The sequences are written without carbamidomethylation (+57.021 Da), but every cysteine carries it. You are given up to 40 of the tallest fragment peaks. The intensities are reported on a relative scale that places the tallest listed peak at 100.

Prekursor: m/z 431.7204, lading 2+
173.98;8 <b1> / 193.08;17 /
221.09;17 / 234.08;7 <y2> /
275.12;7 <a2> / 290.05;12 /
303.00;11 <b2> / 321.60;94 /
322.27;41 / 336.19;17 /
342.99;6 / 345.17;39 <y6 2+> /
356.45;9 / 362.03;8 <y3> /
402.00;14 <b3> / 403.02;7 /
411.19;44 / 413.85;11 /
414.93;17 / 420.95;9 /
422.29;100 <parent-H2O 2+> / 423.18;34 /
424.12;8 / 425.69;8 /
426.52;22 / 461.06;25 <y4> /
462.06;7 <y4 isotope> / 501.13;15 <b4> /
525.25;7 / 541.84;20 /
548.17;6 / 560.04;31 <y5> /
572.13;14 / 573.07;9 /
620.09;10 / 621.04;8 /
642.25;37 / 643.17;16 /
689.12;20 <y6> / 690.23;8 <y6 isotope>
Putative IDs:
1) (+42.01)-MEVVQSK - highly likely, 95%
PTMs: acetylation on the N-terminus
Elemental formula: C36H63N9O13S
Theoretical neutral mass: 861.4266 Da
Precursor mass error: -0.4 ppm
Intensity explained: 37%
Backbone bonds with an ion: 5 of 6
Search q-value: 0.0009
Observed mass: 861.426 Da
Residues whose order the peaks leave open: S6-K7

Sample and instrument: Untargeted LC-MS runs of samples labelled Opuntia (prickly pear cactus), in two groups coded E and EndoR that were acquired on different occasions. Protease for the digest: trypsin. Dissociation method: CID. The fragment scans are low resolution (about ±0.5 m/z).